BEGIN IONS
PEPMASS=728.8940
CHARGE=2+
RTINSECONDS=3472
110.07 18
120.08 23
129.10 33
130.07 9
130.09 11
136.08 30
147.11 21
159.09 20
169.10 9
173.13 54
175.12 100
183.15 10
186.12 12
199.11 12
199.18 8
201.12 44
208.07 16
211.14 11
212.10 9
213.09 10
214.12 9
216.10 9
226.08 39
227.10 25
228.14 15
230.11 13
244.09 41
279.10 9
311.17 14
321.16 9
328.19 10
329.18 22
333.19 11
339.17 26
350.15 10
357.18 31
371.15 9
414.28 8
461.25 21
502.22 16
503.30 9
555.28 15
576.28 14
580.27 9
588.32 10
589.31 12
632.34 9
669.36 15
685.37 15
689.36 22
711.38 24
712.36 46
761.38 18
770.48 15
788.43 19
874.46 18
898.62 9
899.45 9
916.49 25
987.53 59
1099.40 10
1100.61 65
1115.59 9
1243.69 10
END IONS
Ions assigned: internal SI-CO (173.13); y1 (175.12); internal SI (201.12); a2 (216.10); b2-H2O (226.08); internal QV (228.14); b2 (244.09); internal VLD (328.19); a3 (329.18); y3 (333.19); b3-H2O (339.17); b3 (357.18); y4 (461.25); y5 (576.28); b6 (669.36); y6 (689.36); y7 (788.43); y8 (916.49); y9 (987.53); y10 (1100.61)
Best match: (+42.01)-NSILAQVLDQSAR 85%
Modified residues: acetylation on the N-terminus
Intensity explained: 50%
Cleavages seen: 10 of 12
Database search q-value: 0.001
Source protein: Programmed cell death protein 5 (PDCD5, O14737)
Organism: Homo sapiens

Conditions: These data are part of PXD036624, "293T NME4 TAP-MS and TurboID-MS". Derived from Homo sapiens. Sample details: strain: HEK293T; material: cells; treatment: bait: NME4. Digestion of the proteins employed trypsin. The spectra come from Q Exactive HF, and fragmentation was by HCD.